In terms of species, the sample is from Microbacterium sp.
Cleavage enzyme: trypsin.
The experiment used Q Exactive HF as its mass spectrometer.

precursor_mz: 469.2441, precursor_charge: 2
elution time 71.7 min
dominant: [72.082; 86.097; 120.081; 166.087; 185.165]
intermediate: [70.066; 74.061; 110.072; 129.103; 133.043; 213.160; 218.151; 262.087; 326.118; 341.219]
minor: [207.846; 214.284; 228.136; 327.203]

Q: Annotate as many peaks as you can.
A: [(166.087, "y1"), (326.118, "y2"), (213.160, "b2"), (341.219, "b4"), (185.165, "a2"), (228.136, "int(GAV)"), (262.087, "int(TC(cam))"), (72.082, "imm(V)"), (74.061, "imm(T)"), (86.097, "imm(L/I)"), (120.081, "imm(F)"), (133.043, "imm(C(cam))")]

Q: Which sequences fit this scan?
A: VIGAVATC(cam)F (prob. 99%)

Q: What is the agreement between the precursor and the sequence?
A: Calculation gives m/z 469.2442, hence an error of -0.3 ppm.

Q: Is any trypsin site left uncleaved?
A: Count: 0.

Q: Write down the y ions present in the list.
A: y1 and y2.

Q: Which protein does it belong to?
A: Alanine racemase (MLI01_13190, A0A4Y4B828, Microbacterium maritypicum), residues 397 to 405 (not unique: other genes encoding it, 3).